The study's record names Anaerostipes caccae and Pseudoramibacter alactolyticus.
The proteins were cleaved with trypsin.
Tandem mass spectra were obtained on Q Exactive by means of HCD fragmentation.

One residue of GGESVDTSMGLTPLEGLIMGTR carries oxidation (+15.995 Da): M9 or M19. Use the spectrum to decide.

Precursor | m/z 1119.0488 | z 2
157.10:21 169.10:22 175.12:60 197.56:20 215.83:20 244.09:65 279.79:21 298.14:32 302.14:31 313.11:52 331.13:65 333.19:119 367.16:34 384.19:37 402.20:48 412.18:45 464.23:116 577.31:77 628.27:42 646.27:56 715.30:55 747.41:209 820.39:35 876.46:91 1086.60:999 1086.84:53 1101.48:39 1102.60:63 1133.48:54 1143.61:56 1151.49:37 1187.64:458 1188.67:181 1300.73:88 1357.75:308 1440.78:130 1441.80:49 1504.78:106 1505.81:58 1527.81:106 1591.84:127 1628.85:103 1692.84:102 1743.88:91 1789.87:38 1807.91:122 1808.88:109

Compatible with y10 at 1086.60, y11 at 1187.64 and y13 at 1357.75: M9. Not compatible: M19. The peptide is GGESVDTSM[Oxidation]GLTPLEGLIMGTR; the site is M9.

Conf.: 0.99
Identified fragments:
m/z 175.12: y1
m/z 244.09: b3
m/z 302.14: internal SVD
m/z 313.11: b4-H2O
m/z 331.13: b4
m/z 333.19: y3
m/z 412.18: b5-H2O
m/z 464.23: y4
m/z 577.31: y5
m/z 628.27: b7-H2O
m/z 646.27: b7
m/z 715.30: b8-H2O
m/z 747.41: y7
m/z 876.46: y8
m/z 1086.60: y10
m/z 1133.48: b12-H2O
m/z 1151.49: b12
m/z 1187.64: y11
m/z 1300.73: y12
m/z 1357.75: y13
m/z 1504.78: y14
m/z 1527.81: y15-CH4SO
m/z 1789.87: y17-H2O
m/z 1807.91: y17